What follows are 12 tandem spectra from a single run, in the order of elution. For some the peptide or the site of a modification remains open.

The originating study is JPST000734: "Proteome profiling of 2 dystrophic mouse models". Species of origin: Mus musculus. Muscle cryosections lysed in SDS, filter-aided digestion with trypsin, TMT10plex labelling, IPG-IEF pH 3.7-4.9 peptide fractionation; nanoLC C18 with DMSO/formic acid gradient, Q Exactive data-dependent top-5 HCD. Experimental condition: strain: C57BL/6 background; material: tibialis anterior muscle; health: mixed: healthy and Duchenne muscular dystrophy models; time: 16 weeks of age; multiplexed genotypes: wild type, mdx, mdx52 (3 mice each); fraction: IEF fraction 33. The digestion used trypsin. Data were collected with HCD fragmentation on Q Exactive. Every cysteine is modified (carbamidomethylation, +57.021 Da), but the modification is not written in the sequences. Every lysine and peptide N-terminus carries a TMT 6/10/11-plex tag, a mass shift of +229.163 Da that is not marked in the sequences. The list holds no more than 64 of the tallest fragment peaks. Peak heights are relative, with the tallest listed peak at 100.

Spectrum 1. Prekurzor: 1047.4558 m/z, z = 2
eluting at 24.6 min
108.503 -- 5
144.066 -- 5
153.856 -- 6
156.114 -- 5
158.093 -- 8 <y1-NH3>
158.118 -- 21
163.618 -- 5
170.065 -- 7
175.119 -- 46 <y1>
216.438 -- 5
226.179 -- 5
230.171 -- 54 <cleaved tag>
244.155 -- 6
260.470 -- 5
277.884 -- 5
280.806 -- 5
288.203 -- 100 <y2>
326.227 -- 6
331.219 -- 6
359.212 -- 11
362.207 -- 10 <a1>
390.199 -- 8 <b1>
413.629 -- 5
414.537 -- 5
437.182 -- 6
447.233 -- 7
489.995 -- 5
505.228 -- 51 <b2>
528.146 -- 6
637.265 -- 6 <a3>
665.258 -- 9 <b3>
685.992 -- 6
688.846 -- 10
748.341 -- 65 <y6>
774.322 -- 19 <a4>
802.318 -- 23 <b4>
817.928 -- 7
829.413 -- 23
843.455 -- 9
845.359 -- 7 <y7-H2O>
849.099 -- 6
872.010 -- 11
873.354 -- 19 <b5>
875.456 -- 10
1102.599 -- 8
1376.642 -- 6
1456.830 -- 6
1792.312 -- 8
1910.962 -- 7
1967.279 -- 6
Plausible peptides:
- CDCHALGSTN(deam)GQCDIR [0.90]

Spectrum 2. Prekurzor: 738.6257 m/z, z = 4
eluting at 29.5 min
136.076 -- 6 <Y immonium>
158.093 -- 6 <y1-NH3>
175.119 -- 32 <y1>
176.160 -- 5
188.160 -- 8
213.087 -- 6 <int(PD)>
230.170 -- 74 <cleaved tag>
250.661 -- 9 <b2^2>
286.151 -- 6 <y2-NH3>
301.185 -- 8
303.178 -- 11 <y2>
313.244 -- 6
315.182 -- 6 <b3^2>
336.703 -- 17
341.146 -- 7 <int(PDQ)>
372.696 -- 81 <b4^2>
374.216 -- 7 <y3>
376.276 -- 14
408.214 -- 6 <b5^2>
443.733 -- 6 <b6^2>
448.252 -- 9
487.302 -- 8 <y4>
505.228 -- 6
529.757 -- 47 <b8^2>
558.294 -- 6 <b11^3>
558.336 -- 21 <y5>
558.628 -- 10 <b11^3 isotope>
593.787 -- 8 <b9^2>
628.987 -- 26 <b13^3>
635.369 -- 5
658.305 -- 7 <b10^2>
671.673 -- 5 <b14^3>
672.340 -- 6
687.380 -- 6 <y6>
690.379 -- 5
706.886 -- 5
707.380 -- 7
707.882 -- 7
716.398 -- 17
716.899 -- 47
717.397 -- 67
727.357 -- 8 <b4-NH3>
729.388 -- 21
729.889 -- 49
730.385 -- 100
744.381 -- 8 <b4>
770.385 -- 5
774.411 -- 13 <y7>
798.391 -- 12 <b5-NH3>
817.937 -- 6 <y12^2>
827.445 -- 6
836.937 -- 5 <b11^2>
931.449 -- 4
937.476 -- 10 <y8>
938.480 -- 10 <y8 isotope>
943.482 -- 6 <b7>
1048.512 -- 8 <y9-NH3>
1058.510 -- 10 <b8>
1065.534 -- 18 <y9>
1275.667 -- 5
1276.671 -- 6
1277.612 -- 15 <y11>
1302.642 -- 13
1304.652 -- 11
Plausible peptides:
- NREDAAGDQEKPDQYSEALAQR with an M+2 precursor [0.99]

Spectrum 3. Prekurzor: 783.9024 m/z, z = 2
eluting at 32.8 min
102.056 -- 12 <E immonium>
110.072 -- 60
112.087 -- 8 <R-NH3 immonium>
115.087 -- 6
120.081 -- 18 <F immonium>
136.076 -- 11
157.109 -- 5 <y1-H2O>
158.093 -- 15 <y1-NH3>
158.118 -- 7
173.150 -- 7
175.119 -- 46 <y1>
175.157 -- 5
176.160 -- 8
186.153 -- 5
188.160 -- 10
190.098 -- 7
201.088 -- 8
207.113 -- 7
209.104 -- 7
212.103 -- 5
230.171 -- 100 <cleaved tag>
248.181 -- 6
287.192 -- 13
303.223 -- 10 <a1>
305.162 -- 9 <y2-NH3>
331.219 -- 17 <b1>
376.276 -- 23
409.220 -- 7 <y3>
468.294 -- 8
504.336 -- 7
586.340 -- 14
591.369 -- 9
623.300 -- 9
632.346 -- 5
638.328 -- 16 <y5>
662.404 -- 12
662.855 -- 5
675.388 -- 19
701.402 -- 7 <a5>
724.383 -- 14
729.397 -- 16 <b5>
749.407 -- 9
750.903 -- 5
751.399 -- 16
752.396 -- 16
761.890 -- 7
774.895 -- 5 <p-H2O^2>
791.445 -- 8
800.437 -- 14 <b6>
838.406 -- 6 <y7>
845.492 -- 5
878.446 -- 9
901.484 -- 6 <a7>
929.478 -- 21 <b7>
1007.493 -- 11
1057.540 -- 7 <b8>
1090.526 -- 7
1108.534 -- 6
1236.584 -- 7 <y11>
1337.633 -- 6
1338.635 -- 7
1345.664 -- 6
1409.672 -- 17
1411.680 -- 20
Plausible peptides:
- TVD(-h2o)TTAEQTSFR [0.65]
- TVDT(-h2o)TAEQTSFR [0.10]
- TVDTT(-h2o)AEQTSFR [0.10]
The doubt is over which residue is modified.

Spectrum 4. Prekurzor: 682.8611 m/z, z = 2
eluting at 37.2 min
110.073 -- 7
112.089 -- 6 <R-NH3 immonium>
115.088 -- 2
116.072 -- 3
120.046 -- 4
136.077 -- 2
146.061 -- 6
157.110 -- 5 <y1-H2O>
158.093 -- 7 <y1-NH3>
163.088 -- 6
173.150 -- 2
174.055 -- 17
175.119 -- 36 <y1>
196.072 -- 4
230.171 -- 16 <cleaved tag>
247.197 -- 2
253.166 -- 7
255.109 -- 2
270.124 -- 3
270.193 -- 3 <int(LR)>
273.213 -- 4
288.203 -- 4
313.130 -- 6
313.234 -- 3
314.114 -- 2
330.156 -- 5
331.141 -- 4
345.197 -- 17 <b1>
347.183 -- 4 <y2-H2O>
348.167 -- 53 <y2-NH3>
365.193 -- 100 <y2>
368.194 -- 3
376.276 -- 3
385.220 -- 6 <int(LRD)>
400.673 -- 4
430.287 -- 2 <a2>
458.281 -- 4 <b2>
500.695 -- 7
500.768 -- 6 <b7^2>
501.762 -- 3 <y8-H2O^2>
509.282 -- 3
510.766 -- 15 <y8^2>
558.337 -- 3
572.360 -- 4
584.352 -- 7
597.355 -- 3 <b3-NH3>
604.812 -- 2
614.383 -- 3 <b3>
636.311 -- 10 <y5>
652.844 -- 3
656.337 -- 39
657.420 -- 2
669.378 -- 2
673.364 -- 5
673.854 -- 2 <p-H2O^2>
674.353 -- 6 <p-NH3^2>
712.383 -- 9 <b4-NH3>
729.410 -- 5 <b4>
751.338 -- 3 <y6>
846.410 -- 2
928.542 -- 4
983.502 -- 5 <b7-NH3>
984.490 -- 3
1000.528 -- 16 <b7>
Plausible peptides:
- DLRDVGDW(kyn)R [0.90]

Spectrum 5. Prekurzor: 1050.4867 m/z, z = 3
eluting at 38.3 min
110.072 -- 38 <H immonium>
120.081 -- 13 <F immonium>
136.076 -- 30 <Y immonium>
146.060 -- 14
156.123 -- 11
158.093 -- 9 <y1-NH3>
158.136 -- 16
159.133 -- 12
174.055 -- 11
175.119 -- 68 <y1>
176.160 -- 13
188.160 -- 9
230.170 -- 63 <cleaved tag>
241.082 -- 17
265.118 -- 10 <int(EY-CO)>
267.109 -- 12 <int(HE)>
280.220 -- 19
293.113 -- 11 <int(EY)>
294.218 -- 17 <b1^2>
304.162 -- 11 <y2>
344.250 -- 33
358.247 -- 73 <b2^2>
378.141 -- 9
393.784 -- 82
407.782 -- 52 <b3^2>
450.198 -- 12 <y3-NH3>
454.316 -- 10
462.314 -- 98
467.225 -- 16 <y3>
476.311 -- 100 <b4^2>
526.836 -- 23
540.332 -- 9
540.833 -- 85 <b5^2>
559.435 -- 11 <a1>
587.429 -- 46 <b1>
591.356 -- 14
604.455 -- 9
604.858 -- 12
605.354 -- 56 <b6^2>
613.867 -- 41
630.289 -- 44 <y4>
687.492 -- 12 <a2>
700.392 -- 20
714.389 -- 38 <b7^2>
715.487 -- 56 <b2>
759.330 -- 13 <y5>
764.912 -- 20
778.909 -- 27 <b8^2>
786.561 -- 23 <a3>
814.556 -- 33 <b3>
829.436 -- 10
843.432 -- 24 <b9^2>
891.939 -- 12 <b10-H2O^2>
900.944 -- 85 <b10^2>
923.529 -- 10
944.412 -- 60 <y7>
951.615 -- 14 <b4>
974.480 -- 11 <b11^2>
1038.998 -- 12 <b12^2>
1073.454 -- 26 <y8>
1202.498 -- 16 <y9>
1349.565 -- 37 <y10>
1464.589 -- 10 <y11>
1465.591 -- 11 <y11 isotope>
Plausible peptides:
- KQVHEEW(diox)EEDFEEGQEYYER [0.90]

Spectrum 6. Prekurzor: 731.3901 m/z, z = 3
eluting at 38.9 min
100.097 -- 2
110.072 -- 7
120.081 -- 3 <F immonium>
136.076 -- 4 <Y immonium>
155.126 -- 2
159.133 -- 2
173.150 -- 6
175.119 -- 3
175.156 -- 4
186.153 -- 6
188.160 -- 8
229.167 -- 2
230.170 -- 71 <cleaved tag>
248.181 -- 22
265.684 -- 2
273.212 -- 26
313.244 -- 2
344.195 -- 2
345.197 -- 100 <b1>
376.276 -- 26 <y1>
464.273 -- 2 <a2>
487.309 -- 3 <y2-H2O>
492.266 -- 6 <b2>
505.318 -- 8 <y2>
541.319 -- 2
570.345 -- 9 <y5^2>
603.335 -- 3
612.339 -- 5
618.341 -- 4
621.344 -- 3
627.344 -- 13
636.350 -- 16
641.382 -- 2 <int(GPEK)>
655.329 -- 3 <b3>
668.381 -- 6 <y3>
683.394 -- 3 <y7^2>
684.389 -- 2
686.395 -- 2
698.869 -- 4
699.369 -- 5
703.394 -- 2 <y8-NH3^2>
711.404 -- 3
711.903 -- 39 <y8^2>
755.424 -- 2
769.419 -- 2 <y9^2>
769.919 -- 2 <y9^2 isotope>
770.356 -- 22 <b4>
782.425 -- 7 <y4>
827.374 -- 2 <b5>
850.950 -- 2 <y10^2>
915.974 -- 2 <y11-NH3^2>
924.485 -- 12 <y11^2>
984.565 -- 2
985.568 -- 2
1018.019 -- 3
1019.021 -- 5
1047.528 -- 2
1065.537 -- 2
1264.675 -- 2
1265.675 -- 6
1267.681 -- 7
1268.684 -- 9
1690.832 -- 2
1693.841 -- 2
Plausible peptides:
- N(deam)FYDGPEKNYEK [0.99]

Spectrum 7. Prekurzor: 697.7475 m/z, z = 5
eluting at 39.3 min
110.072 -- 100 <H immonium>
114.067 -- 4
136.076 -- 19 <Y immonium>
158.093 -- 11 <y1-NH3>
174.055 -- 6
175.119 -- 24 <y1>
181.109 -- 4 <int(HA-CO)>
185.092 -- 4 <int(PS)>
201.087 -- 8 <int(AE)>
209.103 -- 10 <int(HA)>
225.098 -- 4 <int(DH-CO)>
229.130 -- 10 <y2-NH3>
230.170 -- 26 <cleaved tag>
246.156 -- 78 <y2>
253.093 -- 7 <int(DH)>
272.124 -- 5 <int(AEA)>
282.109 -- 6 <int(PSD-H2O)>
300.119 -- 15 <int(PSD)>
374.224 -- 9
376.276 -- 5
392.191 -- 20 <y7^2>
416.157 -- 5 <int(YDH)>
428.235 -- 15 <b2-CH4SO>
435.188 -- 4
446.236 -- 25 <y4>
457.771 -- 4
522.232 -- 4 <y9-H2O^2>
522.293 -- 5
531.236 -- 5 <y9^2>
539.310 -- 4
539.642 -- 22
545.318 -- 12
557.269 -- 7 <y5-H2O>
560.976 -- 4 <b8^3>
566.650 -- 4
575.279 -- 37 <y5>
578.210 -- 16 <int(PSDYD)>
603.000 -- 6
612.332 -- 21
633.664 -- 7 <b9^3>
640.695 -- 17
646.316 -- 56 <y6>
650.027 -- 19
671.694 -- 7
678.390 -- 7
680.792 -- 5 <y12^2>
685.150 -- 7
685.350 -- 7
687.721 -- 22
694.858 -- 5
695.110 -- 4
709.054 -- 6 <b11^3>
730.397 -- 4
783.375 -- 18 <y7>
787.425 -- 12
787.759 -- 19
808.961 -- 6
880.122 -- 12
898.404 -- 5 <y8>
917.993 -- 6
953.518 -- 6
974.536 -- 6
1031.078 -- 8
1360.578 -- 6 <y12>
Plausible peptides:
- M(ox)DKEETKDW(diox)ILPSDYDHAEAEAR [0.80]

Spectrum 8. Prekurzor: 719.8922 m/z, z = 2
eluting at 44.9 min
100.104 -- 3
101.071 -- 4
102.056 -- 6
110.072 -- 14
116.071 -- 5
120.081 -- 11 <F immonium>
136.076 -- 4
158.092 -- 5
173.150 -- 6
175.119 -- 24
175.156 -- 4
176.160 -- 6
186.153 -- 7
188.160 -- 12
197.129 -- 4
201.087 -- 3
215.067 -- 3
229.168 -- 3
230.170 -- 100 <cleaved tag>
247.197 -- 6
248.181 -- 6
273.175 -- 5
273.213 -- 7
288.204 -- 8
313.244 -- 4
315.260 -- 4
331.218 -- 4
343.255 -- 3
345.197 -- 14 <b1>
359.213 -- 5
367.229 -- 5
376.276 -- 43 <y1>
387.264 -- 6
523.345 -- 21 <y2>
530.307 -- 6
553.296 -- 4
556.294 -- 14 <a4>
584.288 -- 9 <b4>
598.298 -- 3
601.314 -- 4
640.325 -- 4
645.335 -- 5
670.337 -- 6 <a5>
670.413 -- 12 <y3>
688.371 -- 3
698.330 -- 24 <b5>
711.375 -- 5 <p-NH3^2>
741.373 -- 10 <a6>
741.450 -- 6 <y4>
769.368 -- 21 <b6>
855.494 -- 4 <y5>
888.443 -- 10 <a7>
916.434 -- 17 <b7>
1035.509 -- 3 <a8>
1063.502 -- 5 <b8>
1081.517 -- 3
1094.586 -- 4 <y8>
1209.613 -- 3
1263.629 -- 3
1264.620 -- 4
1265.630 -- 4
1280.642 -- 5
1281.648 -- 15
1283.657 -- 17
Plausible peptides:
- DE(-h2o)GANAFFK [0.85]

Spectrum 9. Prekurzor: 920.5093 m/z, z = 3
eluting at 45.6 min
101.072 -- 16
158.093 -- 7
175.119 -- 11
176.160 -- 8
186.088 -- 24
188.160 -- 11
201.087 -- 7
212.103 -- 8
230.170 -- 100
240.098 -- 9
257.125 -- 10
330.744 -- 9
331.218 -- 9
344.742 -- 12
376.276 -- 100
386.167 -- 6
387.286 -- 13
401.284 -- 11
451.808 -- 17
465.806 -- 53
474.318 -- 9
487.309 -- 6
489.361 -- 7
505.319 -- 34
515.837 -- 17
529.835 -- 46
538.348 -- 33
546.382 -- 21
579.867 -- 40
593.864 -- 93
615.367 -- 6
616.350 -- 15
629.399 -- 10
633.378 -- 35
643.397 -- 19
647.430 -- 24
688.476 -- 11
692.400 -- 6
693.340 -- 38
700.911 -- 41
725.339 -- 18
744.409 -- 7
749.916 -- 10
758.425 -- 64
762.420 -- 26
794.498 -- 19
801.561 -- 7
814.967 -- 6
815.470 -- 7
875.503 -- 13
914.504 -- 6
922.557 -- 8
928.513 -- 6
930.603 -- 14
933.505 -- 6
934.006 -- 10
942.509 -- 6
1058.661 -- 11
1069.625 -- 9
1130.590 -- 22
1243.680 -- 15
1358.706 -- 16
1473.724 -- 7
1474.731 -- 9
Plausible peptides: no reliable match

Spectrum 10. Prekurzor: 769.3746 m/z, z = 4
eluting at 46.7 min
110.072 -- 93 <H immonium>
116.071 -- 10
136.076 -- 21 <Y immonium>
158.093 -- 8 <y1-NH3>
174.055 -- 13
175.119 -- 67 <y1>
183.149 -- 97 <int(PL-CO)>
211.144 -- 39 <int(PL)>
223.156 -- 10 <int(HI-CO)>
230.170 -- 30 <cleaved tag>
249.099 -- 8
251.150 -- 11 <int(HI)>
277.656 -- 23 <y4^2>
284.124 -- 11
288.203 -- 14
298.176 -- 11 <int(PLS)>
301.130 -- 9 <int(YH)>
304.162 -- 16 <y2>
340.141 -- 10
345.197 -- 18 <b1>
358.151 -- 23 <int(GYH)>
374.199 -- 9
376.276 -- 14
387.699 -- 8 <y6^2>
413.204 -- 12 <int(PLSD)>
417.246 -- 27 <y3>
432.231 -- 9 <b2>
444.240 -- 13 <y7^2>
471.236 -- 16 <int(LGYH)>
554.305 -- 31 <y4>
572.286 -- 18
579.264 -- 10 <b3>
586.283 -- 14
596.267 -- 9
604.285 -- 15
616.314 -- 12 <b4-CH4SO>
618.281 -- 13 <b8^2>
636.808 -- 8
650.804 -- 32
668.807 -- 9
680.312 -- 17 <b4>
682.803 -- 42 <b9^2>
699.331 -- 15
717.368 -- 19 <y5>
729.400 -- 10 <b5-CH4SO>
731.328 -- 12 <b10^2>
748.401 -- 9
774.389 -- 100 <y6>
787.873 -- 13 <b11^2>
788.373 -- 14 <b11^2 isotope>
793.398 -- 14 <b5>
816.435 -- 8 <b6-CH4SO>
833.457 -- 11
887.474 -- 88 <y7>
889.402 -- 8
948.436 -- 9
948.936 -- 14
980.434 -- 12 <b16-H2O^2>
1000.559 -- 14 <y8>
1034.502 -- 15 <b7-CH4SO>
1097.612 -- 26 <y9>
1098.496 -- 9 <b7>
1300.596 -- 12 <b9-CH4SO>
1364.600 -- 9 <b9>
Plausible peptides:
- DSM(ox)TISW(diox)HEPLSDGGSPILGYHIER [0.85]

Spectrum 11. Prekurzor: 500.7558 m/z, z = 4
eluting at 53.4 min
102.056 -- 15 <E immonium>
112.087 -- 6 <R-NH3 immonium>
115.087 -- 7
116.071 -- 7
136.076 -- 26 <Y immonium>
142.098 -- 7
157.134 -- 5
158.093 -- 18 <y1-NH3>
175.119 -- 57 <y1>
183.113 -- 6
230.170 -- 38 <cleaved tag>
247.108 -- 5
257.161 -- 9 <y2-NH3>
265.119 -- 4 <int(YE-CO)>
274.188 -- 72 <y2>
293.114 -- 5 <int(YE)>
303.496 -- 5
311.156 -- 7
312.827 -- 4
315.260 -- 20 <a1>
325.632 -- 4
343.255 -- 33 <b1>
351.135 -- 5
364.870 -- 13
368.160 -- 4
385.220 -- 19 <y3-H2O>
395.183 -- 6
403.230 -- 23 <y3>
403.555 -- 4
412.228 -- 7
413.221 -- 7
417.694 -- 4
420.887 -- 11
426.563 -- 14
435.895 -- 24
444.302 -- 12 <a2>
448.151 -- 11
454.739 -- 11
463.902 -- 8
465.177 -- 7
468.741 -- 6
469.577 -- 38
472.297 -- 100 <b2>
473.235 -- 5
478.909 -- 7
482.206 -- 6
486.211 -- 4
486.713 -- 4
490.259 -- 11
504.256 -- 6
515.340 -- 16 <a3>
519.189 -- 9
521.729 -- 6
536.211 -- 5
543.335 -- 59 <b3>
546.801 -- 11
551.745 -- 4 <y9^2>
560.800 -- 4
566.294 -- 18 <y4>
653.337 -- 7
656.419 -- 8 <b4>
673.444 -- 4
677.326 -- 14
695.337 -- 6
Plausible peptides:
- IEAINQAIANEYEVR and a calcium ion in place of two protons (+37.947 Da), position not fixed by the fragments [0.90]

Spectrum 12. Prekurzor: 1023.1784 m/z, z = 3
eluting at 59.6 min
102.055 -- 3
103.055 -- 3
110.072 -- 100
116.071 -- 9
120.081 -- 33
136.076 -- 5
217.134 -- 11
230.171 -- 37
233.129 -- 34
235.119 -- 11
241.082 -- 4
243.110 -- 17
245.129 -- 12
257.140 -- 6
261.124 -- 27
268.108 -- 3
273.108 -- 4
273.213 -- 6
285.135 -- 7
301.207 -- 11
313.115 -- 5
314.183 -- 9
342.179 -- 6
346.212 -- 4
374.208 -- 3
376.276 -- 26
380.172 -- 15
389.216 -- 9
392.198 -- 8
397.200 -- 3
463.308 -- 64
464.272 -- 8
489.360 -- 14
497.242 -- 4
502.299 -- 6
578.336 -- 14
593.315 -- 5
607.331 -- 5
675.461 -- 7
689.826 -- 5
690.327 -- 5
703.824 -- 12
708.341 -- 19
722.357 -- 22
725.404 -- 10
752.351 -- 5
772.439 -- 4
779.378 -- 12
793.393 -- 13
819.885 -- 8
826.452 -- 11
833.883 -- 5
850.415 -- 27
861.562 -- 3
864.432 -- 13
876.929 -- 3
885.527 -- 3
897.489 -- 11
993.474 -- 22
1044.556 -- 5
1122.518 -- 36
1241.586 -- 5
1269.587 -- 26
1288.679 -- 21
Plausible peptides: no confident match